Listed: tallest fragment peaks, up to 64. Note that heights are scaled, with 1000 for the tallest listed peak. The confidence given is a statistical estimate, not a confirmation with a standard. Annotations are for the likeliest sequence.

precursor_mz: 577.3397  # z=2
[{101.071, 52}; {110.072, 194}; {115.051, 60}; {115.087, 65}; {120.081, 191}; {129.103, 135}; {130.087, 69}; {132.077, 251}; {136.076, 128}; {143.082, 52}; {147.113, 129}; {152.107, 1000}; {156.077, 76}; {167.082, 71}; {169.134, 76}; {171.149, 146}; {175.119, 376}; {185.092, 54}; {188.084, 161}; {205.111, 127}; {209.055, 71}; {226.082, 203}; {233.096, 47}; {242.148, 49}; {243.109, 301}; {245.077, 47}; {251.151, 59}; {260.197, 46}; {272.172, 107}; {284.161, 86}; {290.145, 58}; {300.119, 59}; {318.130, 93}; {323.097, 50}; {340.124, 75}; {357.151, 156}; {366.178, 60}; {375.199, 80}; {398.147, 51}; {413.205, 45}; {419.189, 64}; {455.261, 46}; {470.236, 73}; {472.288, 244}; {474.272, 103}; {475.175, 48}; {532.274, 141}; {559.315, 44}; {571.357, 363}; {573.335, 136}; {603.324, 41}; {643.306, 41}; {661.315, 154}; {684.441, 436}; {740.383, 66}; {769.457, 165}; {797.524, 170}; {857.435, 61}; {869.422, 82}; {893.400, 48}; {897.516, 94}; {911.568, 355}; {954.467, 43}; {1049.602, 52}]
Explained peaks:
175.119	y_1
472.288	y_3
571.357	y_4
684.441	y_5
797.524	y_6
911.568	y_7
243.109	b_2
357.151	b_3
470.236	b_4
455.261	y_3-NH3
226.082	b_2-NH3
340.124	b_3-NH3
101.071	Imm-Q
Possible sequences:
1) NQNLLVTK(+68.03)R - confident
Formula: C50H88N16O15 | Matched intensity: 35% | Backbone bonds with an ion: 6 of 8 | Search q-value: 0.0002 | Protein's organism: Escherichia coli | Stretches of unproven order: N1-Q2, T7-K8

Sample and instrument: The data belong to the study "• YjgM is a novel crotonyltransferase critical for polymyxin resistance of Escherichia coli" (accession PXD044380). The specimen is from Escherichia coli. Experimental condition: material: whole-cell protein; genotype: wild type; extract: crotonyl-lysine peptide enrichment. The protease here was trypsin. The spectra come from Q Exactive, and fragmentation was by HCD.